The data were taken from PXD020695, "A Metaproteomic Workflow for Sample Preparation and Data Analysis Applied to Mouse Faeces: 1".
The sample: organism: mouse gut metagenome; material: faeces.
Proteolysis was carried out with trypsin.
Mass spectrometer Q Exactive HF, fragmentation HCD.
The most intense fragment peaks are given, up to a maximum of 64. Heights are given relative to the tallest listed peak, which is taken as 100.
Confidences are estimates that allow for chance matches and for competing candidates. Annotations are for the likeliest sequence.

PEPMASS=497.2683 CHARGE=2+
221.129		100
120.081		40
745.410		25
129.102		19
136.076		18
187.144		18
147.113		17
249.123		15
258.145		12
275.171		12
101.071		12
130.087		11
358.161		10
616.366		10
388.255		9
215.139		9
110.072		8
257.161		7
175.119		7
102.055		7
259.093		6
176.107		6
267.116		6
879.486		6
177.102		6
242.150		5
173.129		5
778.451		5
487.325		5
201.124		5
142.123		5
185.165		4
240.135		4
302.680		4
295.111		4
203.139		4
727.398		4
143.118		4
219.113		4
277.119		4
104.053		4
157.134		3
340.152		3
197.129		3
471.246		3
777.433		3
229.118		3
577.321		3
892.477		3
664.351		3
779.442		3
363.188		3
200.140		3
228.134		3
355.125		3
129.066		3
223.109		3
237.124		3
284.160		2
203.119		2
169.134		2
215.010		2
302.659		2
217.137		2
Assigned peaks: {"imm(Q)": 101.071, "imm(E)": 102.055, "imm(F)": 120.081, "y(1)-18": 129.102, "y(1)-17": 130.087, "y(1)": 147.113, "int EV-28": 201.124, "a(2)": 221.129, "int EV": 229.118, "int IQ": 242.150, "b(2)": 249.123, "y(2)-18": 257.161, "y(2)-17": 258.145, "int EE": 259.093, "y(2)": 275.171, "int FE": 277.119, "int EEV-18": 340.152, "int EEV": 358.161, "y(3)": 388.255, "int EEVI": 471.246, "y(4)": 487.325, "y(5)": 616.366, "y(6)-18": 727.398, "y(6)": 745.410, "y(7)": 892.477}
Proposed peptides:
1) TFEEVIQK, probability 99%
Mods: none; Formula: C45H72N10O15; Monoisotopic mass: 992.5179 Da; Mass error: +4.2 ppm; Explained intensity: 66%; Cleavages seen: 7 of 7; Measured neutral mass: 992.522 Da; Order not shown by the fragments: none